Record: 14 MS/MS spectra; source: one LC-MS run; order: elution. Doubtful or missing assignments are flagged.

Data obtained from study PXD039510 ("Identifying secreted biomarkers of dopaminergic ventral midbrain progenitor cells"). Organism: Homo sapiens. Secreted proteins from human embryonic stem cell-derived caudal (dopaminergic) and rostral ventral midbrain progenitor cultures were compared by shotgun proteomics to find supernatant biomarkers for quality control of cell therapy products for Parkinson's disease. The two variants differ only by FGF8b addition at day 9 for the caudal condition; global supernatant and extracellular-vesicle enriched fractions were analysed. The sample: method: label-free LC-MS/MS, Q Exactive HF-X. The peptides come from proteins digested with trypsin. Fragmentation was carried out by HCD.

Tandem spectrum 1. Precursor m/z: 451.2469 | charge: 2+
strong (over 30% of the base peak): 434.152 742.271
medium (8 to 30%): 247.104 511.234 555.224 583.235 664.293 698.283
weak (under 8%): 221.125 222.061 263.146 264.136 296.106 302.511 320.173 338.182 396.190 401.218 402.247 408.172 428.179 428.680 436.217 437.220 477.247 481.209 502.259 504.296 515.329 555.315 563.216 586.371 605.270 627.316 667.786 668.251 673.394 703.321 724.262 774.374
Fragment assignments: 402.247 y3 +LNR | 515.329 y4 +I | 586.371 y5 +A | 673.394 y6 +S
Call: GGNSAILNR
Estimated probability: 90%
Alternative assignments: -
Protein: Protocadherin Fat 3 (FAT3, Q8TDW7)

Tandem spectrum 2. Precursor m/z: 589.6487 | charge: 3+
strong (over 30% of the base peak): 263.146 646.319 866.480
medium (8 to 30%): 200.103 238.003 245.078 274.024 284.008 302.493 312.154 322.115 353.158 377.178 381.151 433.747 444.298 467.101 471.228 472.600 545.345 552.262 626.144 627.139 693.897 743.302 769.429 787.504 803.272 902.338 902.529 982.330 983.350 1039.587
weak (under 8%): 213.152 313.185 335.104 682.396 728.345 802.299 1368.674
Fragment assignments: 787.504 y7 | 902.529 y8 +D | 1039.587 y9 +H | 693.897 y12^2+ +PLH | 381.151 b4 | 728.345 b7 +PLH | 353.158 a4
Call: GDAHPLHHDTAILLTR
Estimated probability: 90%
Alternative assignments: -
Protein: A disintegrin and metalloproteinase with thrombospondin motifs 7 (ADAMTS7, Q9UKP4)

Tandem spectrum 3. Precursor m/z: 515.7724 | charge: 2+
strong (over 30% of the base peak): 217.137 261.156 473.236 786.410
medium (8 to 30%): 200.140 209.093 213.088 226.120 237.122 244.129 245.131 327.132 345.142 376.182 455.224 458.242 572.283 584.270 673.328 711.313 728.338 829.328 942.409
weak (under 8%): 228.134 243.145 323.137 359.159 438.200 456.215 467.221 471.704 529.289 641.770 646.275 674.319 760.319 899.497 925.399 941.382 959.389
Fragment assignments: 458.242 y4 | 572.283 y5 +N | 673.328 y6 +T | 786.410 y7 +L | 899.497 y8 +I | 245.131 b2 +MI | 217.137 a2
Call: MILTNPEGR
Estimated probability: 99%
Alternative assignments: -
Protein: Receptor-type tyrosine-protein phosphatase kappa (PTPRK, Q15262)

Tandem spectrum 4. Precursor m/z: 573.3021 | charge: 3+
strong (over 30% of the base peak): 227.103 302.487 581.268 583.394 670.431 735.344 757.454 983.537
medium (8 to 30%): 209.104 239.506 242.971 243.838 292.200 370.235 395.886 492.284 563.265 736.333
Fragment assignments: 583.394 y5 | 292.200 y5^2+ | 670.431 y6 +S | 757.454 y7 +S | 492.284 y9^2+ +PE | 209.104 b2 +AH | 581.268 b6 | 735.344 b8 +PG | 563.265 b6-H2O | 227.103 internal PE
Call: AHTDVGPGPESSPVLVR
Estimated probability: 90%
Alternative assignments: -
Protein: Receptor-type tyrosine-protein phosphatase F (PTPRF, P10586)

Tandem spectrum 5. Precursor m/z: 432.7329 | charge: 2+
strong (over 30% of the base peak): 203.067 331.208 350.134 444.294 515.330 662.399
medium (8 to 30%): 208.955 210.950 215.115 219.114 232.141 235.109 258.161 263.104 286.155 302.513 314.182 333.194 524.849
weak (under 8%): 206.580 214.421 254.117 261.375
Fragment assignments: 232.141 y2 +GR | 331.208 y3 +V | 444.294 y4 +I | 515.330 y5 +A | 662.399 y6 +F | 203.067 b2 +SD | 350.134 b3 +F | 215.115 y2-NH3 | 314.182 y3-NH3 | 219.114 internal FA | 235.109 internal DF-CO | 263.104 internal DF
Call: SDFAIVGR
Estimated probability: 99%
Alternative assignments: -
Protein: WAP, Kazal, immunoglobulin, Kunitz and NTR domain-containing protein 1 (WFIKKN1, Q96NZ8)

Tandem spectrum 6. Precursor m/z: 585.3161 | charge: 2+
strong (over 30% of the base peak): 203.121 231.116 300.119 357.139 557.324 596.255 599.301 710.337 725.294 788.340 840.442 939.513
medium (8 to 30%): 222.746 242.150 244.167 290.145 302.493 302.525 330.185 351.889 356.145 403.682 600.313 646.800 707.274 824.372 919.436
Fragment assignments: 840.442 y7 | 939.513 y8 +V | 231.116 b2 +MV | 330.185 b3 +V | 203.121 a2
Call: MVVGQPHFVR
Estimated probability: 60%
Alternative assignments: -

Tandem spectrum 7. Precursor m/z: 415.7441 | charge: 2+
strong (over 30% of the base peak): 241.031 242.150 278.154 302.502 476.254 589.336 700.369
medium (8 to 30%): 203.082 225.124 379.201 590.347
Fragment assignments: 278.154 y2 +MK | 379.201 y3 +T | 476.254 y4 +P | 589.336 y5 +L | 242.150 b2 +LQ | 700.369 y6-NH3 | 225.124 b2-NH3
Call: LQLPTMK
Estimated probability: 99%
Alternative assignments: -
Protein: Receptor-type tyrosine-protein phosphatase kappa (PTPRK, Q15262)

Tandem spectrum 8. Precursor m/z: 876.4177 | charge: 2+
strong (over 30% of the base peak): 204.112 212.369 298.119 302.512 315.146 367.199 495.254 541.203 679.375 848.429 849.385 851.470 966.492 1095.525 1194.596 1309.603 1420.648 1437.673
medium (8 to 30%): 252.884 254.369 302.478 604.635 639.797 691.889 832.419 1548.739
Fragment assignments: 367.199 y3 +GYK | 495.254 y4 +Q | 679.375 y6 +AI | 851.470 y8 +TA | 966.492 y9 +D | 1095.525 y10 +E | 1194.596 y11 +V | 1309.603 y12 +D | 1437.673 y13 +Q | 315.146 b2 +WQ | 1420.648 y13-NH3 | 1548.739 y14-NH3 | 298.119 b2-NH3 | 541.203 b4-NH3
Call: WQQDVEDTAAIQGYK
Estimated probability: 99%
Alternative assignments: -
Protein: Protogenin (PRTG, Q2VWP7)

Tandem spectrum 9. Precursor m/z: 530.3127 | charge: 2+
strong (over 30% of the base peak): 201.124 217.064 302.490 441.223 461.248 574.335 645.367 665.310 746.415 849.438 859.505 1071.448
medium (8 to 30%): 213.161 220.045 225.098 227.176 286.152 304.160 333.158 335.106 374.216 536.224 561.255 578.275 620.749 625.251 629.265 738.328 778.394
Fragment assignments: 374.216 y3 +AQR | 461.248 y4 +S | 574.335 y5 +I | 645.367 y6 +A | 746.415 y7 +T | 859.505 y8 +L | 201.124 b2 +SL | 286.152 y2-NH3
Call: SLLTAISAQR
Estimated probability: 99%
Alternative assignments: -
Protein: Cadherin EGF LAG seven-pass G-type receptor 2 (CELSR2, Q9HCU4)

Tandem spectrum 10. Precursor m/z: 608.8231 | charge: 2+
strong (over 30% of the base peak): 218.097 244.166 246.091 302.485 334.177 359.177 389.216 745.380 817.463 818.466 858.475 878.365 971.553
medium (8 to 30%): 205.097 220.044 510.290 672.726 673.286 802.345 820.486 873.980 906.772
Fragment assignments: 389.216 y3 +NQK | 745.380 y6 +DLQ | 858.475 y7 +L | 971.553 y8 +L | 246.091 b2 +NM | 359.177 b3 +L | 218.097 a2
Call: NMLLDLQNQK
Estimated probability: 90%
Alternative assignments: -
Protein: Follistatin-related protein 5 (FSTL5, Q8N475)

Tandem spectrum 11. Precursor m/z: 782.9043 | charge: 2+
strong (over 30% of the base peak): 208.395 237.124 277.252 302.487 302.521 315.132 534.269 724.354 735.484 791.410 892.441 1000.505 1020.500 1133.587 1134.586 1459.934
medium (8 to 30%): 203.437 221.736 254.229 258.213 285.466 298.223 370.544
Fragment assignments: 534.269 y4 | 791.410 y7 +TGV | 892.441 y8 +T | 1020.500 y9 +Q | 1133.587 y10 +I | 315.132 b4-H2O | 1134.586 y10 isotope
Call: STSGVIQTTGVPFDR
Estimated probability: 90%
Alternative assignments: -
Protein: Protocadherin Fat 3 (FAT3, Q8TDW7)

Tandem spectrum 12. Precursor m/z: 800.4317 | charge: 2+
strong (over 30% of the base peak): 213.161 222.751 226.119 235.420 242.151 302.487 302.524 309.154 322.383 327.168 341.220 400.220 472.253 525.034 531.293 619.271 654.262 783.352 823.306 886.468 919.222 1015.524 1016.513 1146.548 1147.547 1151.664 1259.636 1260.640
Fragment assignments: 531.293 y5 | 886.468 y8 +NQI | 1015.524 y9 +E | 1146.548 y10 +M | 1259.636 y11 +L | 213.161 b2 +VL | 341.220 b3 +Q | 242.151 internal IGA | 1147.547 y10 isotope | 1260.640 y11 isotope
Call: VLQLMENQIGAVER
Estimated probability: 90%
Alternative assignments: -
Protein: Slit homolog 1 protein (SLIT1, O75093)

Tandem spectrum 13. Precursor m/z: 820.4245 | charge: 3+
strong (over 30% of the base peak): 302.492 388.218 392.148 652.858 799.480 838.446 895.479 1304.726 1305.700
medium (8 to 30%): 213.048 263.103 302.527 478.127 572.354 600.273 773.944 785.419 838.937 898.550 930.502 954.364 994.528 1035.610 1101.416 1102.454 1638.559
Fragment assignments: 572.354 y5 | 799.480 y7 +NI | 898.550 y8 +V | 1035.610 y9 +H | 1304.726 y12 +PGD | 652.858 y12^2+ | 838.446 y15^2+ +EEL | 930.502 y17^2+ +AL | 994.528 y18^2+ +Q | 600.273 b6
Call: SPEGTQALEELPGDHVNIAVQVR
Estimated probability: 90%
Alternative assignments: -
Protein: Insulin-like growth factor-binding protein-like 1 (IGFBPL1, Q8WX77)

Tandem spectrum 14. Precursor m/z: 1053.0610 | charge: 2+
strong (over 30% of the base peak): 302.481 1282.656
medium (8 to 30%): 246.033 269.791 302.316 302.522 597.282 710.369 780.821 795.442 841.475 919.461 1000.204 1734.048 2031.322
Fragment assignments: 841.475 y8 | 1282.656 y12 | 597.282 b6 | 710.369 b7 +L
Call: LPEAEGLLPEQSPAGLLQDK
Estimated probability: 60%
Alternative assignments: -